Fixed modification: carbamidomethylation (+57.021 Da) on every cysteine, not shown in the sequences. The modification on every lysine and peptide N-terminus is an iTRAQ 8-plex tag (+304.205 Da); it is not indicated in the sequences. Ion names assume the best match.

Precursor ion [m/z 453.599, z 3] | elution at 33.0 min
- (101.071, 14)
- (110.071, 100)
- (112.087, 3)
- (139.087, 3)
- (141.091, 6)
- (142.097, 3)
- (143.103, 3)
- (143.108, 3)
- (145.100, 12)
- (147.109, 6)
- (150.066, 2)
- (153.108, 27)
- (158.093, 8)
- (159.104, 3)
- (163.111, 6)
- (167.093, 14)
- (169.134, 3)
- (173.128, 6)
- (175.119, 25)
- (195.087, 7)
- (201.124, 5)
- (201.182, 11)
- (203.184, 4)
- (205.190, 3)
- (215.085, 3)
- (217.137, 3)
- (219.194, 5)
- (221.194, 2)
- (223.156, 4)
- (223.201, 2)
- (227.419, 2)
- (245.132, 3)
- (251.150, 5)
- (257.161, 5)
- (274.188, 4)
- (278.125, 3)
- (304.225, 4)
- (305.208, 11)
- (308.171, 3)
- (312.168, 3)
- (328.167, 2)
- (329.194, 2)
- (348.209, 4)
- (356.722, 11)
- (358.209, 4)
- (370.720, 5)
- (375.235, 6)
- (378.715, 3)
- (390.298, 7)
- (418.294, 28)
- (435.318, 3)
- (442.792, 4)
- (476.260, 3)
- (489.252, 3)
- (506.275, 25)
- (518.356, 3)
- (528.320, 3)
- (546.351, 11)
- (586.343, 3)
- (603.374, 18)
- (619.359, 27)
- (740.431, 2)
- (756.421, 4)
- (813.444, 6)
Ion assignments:
imm(Q)	101.071
imm(H)	110.071
imm(R-17)	112.087
y1-17	158.093
int(GH-28)	167.093
int(TV-28)	173.128
y1	175.119
int(GH)	195.087
int(TV)	201.124
int(HL-28)	223.156
y4-17^2+	245.132
int(HL)	251.150
y2-17	257.161
y2	274.188
int(GHL)	308.171
y3-17	358.209
b4^2+	370.720
y3	375.235
y6^2+	378.715
a1	390.298
b1	418.294
y4-17	489.252
y4	506.275
a2	518.356
b2	546.351
b3-17	586.343
b3	603.374
y5	619.359
b4	740.431
y6	756.421
y7	813.444
Interpretation: LQGHLMTVR
Match confidence: 99%
Mods: only the fixed ones | Matched intensity: 68% | Cleavages seen: 8 of 8 | Measured neutral mass: 1357.775 Da

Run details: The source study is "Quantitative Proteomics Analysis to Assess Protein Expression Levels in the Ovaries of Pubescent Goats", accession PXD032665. Sample species: Capra hircus. Recorded for this sample: strain: Anhui white goat; material: ovary; itraq mix: prepubertal and pubertal ovaries. Protease for the digest: trypsin. Measured on Q Exactive HF.